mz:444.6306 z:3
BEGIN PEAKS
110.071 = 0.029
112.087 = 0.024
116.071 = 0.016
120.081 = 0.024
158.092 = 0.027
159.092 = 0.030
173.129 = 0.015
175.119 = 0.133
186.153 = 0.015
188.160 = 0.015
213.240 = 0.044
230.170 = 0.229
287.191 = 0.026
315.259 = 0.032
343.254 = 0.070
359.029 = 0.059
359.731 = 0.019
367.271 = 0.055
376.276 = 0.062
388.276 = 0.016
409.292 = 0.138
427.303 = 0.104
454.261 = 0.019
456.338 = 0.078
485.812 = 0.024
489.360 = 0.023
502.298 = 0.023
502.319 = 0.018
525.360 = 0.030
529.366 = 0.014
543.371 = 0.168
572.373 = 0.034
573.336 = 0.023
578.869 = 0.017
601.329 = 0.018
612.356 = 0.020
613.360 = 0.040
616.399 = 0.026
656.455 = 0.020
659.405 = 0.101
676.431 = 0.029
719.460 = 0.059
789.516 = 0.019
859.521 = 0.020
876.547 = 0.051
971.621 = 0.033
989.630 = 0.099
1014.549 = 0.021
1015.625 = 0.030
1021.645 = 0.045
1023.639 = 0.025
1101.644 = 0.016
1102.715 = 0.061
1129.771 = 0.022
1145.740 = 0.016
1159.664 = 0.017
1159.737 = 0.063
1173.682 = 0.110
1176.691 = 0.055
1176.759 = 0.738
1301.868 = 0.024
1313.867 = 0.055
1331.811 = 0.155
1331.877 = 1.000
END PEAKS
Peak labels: 175.119: y1 | 676.431: y4 | 789.516: y5 | 876.547: y6 | 989.630: y7 | 343.254: b1 | 456.338: b2 | 543.371: b3 | 656.455: b4 | 158.092: y1-NH3 | 572.373: y3-NH3 | 659.405: y4-NH3 | 859.521: y6-NH3 | 971.621: y7-H2O | 525.360: b3-H2O | 315.259: a1 | 1331.877: parent | 502.319: int. SGK(tmt) | 112.087: imm(R-NH3) | 230.170: tag ion
Possible sequences: {"(tmt)-LLSISGK(tmt)R": 0.99}
Precursor mass error: -0.2 ppm | Share of listed intensity explained: 48% | Bond coverage: 5 of 7 | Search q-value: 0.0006 | Protein: Nucleophosmin (NPM1, P06748) | Taxon: Homo sapiens | Residues the ladder does not order: S5-K7

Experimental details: Sample from Homo sapiens. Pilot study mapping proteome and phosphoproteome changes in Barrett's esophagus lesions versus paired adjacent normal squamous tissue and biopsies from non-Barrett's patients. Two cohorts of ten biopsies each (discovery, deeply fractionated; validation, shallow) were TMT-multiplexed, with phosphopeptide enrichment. The sample: material: esophageal biopsy; multiplexed: Barrett's esophagus, paired adjacent normal and non-Barrett's control biopsies. Cleaved with trypsin. Instrument used: Q Exactive HF-X. These are deconvoluted peaks, so an ion of higher charge, the precursor included, can appear at its 1+ m/z.